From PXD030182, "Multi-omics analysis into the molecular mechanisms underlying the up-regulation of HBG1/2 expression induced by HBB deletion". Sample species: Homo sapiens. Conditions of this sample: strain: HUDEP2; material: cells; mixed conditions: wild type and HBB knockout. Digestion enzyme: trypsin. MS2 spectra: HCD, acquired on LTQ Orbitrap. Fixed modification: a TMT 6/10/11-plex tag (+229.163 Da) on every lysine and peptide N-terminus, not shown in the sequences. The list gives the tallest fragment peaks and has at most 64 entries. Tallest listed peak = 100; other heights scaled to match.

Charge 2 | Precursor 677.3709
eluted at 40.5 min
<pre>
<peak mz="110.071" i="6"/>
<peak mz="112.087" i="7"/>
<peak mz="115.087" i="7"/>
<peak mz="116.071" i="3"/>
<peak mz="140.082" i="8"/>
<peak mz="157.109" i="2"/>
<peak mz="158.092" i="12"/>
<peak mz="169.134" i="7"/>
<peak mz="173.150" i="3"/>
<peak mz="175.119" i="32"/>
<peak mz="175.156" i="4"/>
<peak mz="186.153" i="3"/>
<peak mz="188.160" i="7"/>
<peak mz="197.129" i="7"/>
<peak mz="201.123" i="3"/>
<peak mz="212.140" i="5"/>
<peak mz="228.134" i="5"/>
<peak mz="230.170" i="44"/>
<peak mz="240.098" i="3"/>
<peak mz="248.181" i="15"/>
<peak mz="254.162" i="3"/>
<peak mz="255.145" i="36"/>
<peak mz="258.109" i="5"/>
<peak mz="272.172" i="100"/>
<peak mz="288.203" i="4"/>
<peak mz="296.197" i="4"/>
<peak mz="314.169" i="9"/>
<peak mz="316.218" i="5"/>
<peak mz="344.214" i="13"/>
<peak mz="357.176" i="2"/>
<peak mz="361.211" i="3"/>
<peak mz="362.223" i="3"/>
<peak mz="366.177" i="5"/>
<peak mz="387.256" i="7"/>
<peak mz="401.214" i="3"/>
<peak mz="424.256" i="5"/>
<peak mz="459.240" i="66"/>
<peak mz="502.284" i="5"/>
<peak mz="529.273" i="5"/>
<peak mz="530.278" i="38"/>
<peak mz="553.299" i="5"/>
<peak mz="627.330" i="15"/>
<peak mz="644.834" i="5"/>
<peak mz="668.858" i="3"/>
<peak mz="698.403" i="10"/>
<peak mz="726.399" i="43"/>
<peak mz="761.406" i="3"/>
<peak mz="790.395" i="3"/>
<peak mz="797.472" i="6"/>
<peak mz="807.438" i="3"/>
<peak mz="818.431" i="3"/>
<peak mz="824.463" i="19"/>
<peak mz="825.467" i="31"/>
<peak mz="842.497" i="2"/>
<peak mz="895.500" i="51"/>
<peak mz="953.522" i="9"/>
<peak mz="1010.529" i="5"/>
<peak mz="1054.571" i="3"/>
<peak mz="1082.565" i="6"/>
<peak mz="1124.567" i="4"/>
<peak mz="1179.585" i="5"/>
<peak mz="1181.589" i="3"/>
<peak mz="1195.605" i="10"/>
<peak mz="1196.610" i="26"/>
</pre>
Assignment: NDAPVVQEPR (secure)
PTMs: only the fixed ones
Precursor mass error: +1.6 ppm
Share of listed intensity explained: 80%
Bonds covered: 9 of 9
Observed mass: 1352.727 Da
Stretches of unproven order: none
Fragment matches:
| m/z | ion |
|---|---|
| 112.087 | imm R-NH3 |
| 157.109 | y1-H2O |
| 158.092 | y1-NH3 |
| 169.134 | internal PV-CO |
| 175.119 | y1 |
| 197.129 | internal PV |
| 228.134 | internal VQ |
| 230.170 | whole tag |
| 240.098 | internal QE-H2O |
| 254.162 | y2-H2O |
| 255.145 | y2-NH3 |
| 258.109 | internal QE |
| 272.172 | y2 |
| 296.197 | internal PVV |
| 316.218 | a1 |
| 344.214 | b1 |
| 357.176 | internal VQE |
| 401.214 | y3 |
| 424.256 | internal PVVQ |
| 459.240 | b2 |
| 502.284 | a3 |
| 529.273 | y4 |
| 530.278 | b3 |
| 553.299 | internal PVVQE |
| 627.330 | b4 |
| 668.858 | precursor-NH3^2+ |
| 698.403 | a5 |
| 726.399 | b5 |
| 797.472 | a6 |
| 807.438 | y7-NH3 |
| 824.463 | y7 |
| 825.467 | b6 |
| 895.500 | y8 |
| 953.522 | b7 |
| 1010.529 | y9 |
| 1054.571 | a8 |
| 1082.565 | b8 |